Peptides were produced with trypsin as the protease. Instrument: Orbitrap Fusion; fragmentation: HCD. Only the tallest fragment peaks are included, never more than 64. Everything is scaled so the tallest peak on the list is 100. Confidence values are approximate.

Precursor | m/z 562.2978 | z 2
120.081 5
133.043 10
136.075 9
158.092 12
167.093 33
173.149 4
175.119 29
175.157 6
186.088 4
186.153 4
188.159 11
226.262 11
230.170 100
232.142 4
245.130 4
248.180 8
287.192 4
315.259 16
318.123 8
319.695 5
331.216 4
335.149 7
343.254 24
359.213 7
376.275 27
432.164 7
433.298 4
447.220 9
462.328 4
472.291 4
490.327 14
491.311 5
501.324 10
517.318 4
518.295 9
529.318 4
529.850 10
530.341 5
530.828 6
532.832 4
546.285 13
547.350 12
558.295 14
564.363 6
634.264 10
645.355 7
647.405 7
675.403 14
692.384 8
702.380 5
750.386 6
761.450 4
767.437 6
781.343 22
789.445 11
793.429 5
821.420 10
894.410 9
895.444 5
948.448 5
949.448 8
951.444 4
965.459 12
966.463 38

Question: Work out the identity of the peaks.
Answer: Imm-F = 120.081 | Imm-C(cam) = 133.043 | y1-17 = 158.092 | y1 = 175.119 | tag ion = 230.170 | a1 = 315.259 | y2-17 = 318.123 | y2 = 335.149 | b1 = 343.254 | y3-17 = 432.164 | a2 = 462.328 | b2 = 490.327 | b3 = 547.350 | a4 = 647.405 | b4 = 675.403 | a5 = 761.450 | y6 = 781.343 | b5 = 789.445

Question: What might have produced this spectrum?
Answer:
* (tmt)-LFGQNC(cam)R (prob. 0.99)